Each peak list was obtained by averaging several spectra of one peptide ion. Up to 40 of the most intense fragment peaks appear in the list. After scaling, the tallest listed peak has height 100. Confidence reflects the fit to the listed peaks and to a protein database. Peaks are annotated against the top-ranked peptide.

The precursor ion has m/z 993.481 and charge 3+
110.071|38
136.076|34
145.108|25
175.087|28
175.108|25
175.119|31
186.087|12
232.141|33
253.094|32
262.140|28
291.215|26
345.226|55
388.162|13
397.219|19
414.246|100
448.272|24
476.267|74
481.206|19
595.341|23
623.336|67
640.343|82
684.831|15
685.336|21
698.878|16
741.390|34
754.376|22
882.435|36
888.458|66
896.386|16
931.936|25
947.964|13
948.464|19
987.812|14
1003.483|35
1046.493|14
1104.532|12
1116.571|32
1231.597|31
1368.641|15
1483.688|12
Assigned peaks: 175.119 y1, 414.246 y4, 640.343 y6, 741.390 y7, 888.458 y8, 1003.483 y9, 1116.571 y10, 1231.597 y11, 684.831 y12(2+), 1483.688 y13, 947.964 y17(2+), 232.141 b1, 345.226 b2, 476.267 b3, 623.336 b4, 754.376 b5, 882.435 b6, 931.936 b14(2+), 397.219 y4-NH3, 1104.532 y19-NH3(2+), 448.272 a3, 595.341 a4, 987.812 precursor-NH3(3+), 186.087 int GQ, 253.094 int DH, 388.162 int QW[Oxidation]G, 481.206 int LDHD, 110.071 Imm-H, 145.108 tag ion, 685.336 y12(2+) iso1, 948.464 y17(2+) iso1
Interpretation: [iTRAQ4plex]-SLMFMQW[Oxidation]GQLLDHDLDFTPEPAAR
P(correct): 0.99
Modifications: an iTRAQ 4-plex tag on the N-terminus and oxidation on W7 | Chemical formula: C131[13C]3H200N33[15N]O39S2 | Monoisotopic mass: 2977.4224 Da | Residues whose order the peaks leave open: G8-L11, P19-E20, P21-A23

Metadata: The sample comes from Plasmodium falciparum. MS/MS fragmentation: HCD.